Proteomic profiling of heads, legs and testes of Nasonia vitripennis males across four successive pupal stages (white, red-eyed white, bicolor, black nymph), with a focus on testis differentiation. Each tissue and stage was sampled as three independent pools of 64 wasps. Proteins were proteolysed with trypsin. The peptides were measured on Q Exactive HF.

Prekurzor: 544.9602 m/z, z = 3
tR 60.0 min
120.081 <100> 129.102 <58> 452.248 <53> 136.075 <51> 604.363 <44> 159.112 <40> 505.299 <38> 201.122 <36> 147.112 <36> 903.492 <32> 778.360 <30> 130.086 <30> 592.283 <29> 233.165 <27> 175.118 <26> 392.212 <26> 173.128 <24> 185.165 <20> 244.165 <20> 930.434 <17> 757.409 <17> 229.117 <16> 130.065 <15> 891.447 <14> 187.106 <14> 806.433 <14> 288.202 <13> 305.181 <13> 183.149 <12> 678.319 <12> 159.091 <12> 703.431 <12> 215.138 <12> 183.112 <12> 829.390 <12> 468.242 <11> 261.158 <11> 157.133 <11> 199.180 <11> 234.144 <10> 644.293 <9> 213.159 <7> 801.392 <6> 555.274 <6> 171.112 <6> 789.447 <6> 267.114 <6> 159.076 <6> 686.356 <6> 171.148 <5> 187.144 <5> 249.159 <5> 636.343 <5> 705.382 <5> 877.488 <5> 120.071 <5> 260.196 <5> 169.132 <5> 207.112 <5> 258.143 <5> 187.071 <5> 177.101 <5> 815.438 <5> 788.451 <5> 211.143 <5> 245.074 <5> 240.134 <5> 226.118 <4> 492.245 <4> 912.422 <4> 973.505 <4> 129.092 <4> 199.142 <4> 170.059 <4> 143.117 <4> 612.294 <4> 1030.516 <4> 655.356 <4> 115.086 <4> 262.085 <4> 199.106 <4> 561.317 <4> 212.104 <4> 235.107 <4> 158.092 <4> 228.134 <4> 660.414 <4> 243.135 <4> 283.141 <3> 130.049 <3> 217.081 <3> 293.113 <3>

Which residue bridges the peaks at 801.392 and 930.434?
Taking the difference yields 129.042, in agreement with glutamate (E), residue mass 129.043.

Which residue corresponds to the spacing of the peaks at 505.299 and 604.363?
Between the peaks lies a gap of 99.064, matching valine (V), for which the residue mass is 99.068.

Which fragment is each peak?
129.102 is y1-H2O; 130.086 is y1-NH3; 147.112 is y1; 234.144 is y2; 240.134 is b2-H2O; 258.143 is b2; 305.181 is y3; 392.212 is y4; 468.242 is b4-H2O; 505.299 is y5; 555.274 is b5-H2O; 604.363 is y6; 703.431 is y7; 801.392 is b7; 912.422 is b8-H2O; 930.434 is b8

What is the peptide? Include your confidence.
EKLDSLDEVVISASK, 99%

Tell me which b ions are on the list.
b2, b7 and b8.

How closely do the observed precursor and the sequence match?
Expected m/z 544.9612; deviation -1.8 ppm.

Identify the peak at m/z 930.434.
Peak at m/z 930.434, assigned b8: the first 8 residues (EKLDSLDE), charge 1+.

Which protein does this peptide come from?
RIIa domain-containing protein (A0A7M7Q791), residues 314 to 328; the same sequence is also encoded elsewhere (other genes: 1).